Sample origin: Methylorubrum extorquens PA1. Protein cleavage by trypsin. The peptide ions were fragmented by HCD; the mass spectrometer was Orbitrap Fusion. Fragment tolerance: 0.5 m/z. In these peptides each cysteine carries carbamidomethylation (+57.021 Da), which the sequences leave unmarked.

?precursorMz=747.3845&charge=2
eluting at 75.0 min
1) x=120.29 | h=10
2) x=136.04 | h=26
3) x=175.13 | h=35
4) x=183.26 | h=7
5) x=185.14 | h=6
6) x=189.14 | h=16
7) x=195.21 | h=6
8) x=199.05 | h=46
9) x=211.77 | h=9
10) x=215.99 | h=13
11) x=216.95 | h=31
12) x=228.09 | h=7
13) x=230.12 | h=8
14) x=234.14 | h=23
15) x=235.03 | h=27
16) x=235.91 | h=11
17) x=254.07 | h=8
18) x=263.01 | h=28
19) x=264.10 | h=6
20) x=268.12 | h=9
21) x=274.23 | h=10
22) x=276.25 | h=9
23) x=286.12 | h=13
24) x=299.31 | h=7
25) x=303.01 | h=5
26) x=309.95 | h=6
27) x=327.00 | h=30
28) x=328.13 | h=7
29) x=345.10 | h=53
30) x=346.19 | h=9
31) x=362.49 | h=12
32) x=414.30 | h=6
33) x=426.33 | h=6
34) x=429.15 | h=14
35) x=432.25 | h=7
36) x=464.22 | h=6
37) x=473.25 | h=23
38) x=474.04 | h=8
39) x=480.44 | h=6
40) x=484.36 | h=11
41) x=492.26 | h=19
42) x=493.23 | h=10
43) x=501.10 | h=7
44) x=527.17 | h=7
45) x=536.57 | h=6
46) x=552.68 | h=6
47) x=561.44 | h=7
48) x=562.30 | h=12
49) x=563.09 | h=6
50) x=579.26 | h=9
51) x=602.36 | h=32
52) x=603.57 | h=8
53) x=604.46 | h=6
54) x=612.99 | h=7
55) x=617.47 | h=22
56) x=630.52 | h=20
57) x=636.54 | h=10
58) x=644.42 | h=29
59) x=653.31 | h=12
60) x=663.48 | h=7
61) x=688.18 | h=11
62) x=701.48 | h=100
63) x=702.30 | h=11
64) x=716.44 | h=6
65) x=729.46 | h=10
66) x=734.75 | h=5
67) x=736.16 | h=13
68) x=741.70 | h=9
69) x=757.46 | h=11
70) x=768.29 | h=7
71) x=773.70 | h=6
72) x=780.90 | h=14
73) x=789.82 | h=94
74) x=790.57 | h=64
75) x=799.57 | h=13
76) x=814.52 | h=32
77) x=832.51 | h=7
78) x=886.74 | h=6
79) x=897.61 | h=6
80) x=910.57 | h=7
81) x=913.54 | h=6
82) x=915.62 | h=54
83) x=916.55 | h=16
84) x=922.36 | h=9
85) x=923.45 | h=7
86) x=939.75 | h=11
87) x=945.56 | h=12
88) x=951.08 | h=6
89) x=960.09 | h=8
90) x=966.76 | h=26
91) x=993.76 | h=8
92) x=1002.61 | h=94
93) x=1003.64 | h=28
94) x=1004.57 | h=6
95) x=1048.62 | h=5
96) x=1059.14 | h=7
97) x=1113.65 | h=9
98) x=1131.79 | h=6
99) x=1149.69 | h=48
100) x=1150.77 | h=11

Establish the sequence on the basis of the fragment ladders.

Precursor m/z 747.3845 at 2+ works out to 1492.754 Da neutral mass.

y series | from C-terminus | start H2O + H+ (19.018):
y1 175.13: +156.11 = R
y2 274.23: +99.10 = V
y4 473.25: +199.02 = maybe A + K/Q; order not shown
y5 602.36: +129.11 = E
y6 701.48: +99.12 = V
y7 814.52: +113.04 = L/I
y8 915.62: +101.10 = T
y9 1002.61: +86.99 = S
y10 1149.69: +147.08 = F
Spacing between the final y ion and MH+: 344.07 = a stretch of undetermined residues

The b ions, taken from the N-terminus, build up from a proton (1.007):
b2 216.95: +215.94 = maybe D + T, or E + S; order not shown
b3 345.10: +128.15 = K/Q
b4 492.26: +147.16 = F
b5 579.26: +87.00 = S

Putting the steps together: (215.94 Da)(K/Q)FSTLVE(199.02 Da)VR. This is not a full sequence. Read L as L or I.

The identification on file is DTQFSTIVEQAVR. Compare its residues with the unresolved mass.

The gap of 215.94 is DT, calculated 216.075.
The gap of 199.02 is QA, calculated 199.096.
The peptide's calculated mass is 1492.752 Da.

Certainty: near certain, 99%
Assignments: 175.13 [y1] | 189.14 [a2] | 199.05 [b2-H2O] | 216.95 [b2] | 274.23 [y2] | 345.10 [b3] | 464.22 [a4] | 473.25 [y4] | 492.26 [b4] | 562.30 [b5-NH3] | 579.26 [b5] | 602.36 [y5] | 701.48 [y6] | 702.30 [y6 iso1] | 814.52 [y7] | 897.61 [y8-H2O] | 915.62 [y8] | 916.55 [y8 iso1] | 1002.61 [y9] | 1003.64 [y9 iso1] | 1149.69 [y10] | 1150.77 [y10 iso1]